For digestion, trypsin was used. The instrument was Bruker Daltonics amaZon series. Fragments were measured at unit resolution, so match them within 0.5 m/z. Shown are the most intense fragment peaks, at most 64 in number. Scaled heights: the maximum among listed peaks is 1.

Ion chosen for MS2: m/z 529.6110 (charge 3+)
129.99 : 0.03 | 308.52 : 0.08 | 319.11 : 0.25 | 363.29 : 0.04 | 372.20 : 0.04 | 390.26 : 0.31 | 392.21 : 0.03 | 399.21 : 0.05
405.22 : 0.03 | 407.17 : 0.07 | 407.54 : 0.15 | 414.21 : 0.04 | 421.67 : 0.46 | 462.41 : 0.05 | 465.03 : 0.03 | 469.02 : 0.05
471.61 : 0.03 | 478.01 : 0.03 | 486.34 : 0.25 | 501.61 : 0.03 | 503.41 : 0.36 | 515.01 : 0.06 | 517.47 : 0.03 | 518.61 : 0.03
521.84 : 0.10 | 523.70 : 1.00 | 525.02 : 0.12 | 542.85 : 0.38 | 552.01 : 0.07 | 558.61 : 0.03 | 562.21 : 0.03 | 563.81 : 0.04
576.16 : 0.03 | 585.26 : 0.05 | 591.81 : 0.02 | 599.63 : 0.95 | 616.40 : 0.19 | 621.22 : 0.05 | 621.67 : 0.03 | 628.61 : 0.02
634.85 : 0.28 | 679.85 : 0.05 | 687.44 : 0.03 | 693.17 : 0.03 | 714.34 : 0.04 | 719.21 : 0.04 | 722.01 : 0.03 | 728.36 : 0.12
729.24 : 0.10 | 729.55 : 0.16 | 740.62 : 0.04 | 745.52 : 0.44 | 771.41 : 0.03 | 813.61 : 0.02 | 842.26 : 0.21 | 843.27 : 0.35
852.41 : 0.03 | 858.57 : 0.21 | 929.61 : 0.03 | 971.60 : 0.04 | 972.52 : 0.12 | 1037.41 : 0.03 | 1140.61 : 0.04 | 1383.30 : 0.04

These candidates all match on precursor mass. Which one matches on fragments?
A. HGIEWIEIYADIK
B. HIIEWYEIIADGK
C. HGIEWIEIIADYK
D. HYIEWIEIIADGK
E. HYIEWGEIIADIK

Candidate D, HYIEWIEIIADGK. Tally of matched b and y ions: 3 for A, 15 for B, 3 for C, 17 for D and 5 for E.

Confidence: 99%
Peak labels: 308.52: y6 2+, 319.11: y3, 372.20: y4-H2O, 390.26: y4, 414.21: b3, 421.67: b6 2+, 486.34: b7 2+ or y5-NH3, 503.41: y5, 523.70: parent-H2O 3+, 542.85: b8 2+, 599.63: b9 2+, 616.40: y6, 634.85: b10 2+ or y11-H2O 2+, 728.36: y7-NH3, 729.55: b5, 745.52: y7, 842.26: b6, 858.57: y8, 971.60: b7